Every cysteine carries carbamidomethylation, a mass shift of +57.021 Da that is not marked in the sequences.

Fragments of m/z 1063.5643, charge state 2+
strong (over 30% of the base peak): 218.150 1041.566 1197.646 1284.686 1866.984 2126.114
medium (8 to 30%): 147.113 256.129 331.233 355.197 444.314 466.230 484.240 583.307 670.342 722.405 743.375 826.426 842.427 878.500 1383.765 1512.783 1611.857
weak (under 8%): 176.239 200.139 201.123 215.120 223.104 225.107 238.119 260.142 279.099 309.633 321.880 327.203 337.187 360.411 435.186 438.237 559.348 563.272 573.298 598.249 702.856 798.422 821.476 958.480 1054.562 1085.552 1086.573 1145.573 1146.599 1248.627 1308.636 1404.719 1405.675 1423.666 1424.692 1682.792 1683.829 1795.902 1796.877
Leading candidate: KMPGTVEVSGVYGVYDIIAK (prob. 0.99)
Mods: none
Explained intensity: 85%
Bonds covered: 15 of 19
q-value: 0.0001
Source protein: Putative transcriptional regulator, AsnC family (NVIE_007740, A0A060HHF4)
Organism: Nitrososphaera viennensis
Fragment matches: 147.113 (y1), 200.139 (y2-H2O), 201.123 (y2-NH3), 218.150 (y2), 238.119 (internal PGT-H2O), 256.129 (internal PGT), 260.142 (b2), 279.099 (internal YD), 331.233 (y3), 355.197 (internal PGTV), 435.186 (internal GVYD), 444.314 (y4), 484.240 (internal PGTVE), 559.348 (y5), 583.307 (internal PGTVEV), 702.856 (b14++), 722.405 (y6), 743.375 (b7), 821.476 (y7), 842.427 (b8), 878.500 (y8), 1041.566 (y9), 1054.562 (prec-H2O++), 1085.552 (b11), 1197.646 (y11), 1248.627 (b12), 1284.686 (y12), 1383.765 (y13), 1404.719 (b14), 1512.783 (y14), 1611.857 (y15), 1682.792 (b16), 1795.902 (b17), 1866.984 (y18), 2126.114 (prec)

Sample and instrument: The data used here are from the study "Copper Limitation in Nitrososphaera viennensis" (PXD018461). The sample was obtained from Nitrososphaera viennensis EN76. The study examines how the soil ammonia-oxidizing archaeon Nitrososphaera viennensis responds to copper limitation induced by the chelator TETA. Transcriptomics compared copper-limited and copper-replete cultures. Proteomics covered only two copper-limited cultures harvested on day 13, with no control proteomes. The sample: strain: EN76; material: cells; treatment: copper limitation (TETA chelator); time: 13 days; extract: TRIzol protein extract. Digestion protease: trypsin. Measured on Q Exactive Plus. The software merged each recognised isotope cluster into one peak at charge 1.